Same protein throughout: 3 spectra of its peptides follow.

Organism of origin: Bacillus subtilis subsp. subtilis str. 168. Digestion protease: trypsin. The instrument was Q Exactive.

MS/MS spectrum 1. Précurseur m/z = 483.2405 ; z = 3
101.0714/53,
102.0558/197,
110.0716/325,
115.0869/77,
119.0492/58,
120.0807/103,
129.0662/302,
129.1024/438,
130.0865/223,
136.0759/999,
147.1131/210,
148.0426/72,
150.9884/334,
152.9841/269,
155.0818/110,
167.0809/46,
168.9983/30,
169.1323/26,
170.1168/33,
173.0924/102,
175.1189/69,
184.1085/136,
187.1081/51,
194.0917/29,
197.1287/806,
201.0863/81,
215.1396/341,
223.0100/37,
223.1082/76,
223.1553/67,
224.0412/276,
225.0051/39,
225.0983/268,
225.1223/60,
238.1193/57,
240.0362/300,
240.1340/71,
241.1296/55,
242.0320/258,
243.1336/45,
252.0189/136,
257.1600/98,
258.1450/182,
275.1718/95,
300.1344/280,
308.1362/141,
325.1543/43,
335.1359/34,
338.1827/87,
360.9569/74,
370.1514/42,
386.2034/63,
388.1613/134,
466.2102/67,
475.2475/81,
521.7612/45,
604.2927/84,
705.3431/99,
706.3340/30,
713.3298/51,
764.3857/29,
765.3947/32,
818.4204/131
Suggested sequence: EIYSHLTEAEQK, firm, 99%
Fragment matches: {"101.0714": "imm Q", "102.0558": "a1", "110.0716": "imm H", "129.1024": "y1-H2O", "130.0865": "y1-NH3", "136.0759": "imm Y", "147.1131": "y1", "215.1396": "a2", "225.1223": "b2-H2O", "243.1336": "b2", "257.1600": "y2-H2O", "258.1450": "y2-NH3", "275.1718": "y2", "338.1827": "internal-SHL", "370.1514": "internal-YSH-H2O", "386.2034": "y3-H2O", "388.1613": "internal-YSH", "475.2475": "y4", "521.7612": "y9++", "604.2927": "y5", "705.3431": "y6", "818.4204": "y7"}

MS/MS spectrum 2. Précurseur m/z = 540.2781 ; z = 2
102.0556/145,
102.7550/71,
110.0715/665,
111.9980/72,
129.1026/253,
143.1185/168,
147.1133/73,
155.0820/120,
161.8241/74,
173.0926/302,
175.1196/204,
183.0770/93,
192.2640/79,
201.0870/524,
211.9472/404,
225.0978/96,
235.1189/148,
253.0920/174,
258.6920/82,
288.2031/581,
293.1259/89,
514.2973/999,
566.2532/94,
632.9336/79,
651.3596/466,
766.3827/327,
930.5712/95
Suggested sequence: EAIDHPEIR, firm, 99%
Fragment matches: {"102.0556": "a1", "110.0715": "imm H", "173.0926": "a2", "175.1196": "y1", "183.0770": "b2-H2O", "201.0870": "b2", "225.0978": "internal-DH-CO", "235.1189": "internal-HP", "253.0920": "internal-DH", "288.2031": "y2", "514.2973": "y4", "566.2532": "b5", "651.3596": "y5", "766.3827": "y6"}

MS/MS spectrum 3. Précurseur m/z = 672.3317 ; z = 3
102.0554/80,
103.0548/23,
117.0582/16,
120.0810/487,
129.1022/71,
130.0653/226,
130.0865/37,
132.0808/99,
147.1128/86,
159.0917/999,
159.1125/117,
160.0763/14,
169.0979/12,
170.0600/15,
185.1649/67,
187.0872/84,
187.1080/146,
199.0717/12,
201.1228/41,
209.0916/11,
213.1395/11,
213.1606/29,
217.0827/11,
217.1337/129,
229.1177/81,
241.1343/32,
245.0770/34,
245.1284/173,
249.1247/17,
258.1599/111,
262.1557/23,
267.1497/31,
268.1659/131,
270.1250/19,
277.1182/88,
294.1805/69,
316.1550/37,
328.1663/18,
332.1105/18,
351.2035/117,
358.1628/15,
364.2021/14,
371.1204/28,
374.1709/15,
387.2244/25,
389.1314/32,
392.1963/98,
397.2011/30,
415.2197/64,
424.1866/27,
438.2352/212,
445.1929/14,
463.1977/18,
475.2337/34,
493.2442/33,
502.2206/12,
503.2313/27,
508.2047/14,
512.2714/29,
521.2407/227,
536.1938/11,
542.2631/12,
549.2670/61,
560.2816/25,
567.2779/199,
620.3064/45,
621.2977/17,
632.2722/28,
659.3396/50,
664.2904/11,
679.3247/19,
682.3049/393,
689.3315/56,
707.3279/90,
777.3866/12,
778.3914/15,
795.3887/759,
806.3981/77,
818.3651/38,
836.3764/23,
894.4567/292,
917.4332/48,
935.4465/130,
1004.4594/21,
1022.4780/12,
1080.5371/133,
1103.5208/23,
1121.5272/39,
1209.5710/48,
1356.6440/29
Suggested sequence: VSVEPFFEWVIDESGFK, firm, 99%
Fragment matches: {"102.0554": "imm E", "120.0810": "imm F", "129.1022": "y1-H2O", "130.0865": "y1-NH3", "147.1128": "y1", "159.0917": "imm W", "159.1125": "a2", "169.0979": "b2-H2O", "185.1649": "internal-VI-CO", "187.1080": "b2", "199.0717": "internal-ES-H2O", "201.1228": "internal-VE-CO", "213.1606": "internal-VI", "217.0827": "internal-ES", "217.1337": "internal-PF-CO", "229.1177": "internal-VE", "245.0770": "internal-DE", "245.1284": "internal-PF", "249.1247": "internal-FE-CO", "268.1659": "b3-H2O", "277.1182": "internal-FE", "294.1805": "y2", "332.1105": "internal-DES", "351.2035": "y3", "358.1628": "internal-IDE", "374.1709": "internal-EPF", "387.2244": "a4", "389.1314": "internal-DESG", "392.1963": "internal-PFF", "415.2197": "b4", "424.1866": "internal-FFE", "438.2352": "y4", "445.1929": "internal-IDES", "463.1977": "internal-FEW", "512.2714": "b5", "521.2407": "internal-EPFF", "549.2670": "y5-H2O", "567.2779": "y5", "659.3396": "b6", "664.2904": "y6-H2O", "682.3049": "y6", "795.3887": "y7", "894.4567": "y8", "917.4332": "b8-H2O", "935.4465": "b8", "1080.5371": "y9", "1103.5208": "b9-H2O", "1121.5272": "b9", "1209.5710": "y10", "1356.6440": "y11"}

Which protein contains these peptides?
Mannitol-1-phosphate 5-dehydrogenase (mtlD, P42957).

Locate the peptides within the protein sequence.
EIYSHLTEAEQK (132-143), VSVEPFFEWVIDESGFK (171-187), EAIDHPEIR (234-242).

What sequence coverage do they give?
Sequence coverage is 10% (38 of 373 residues).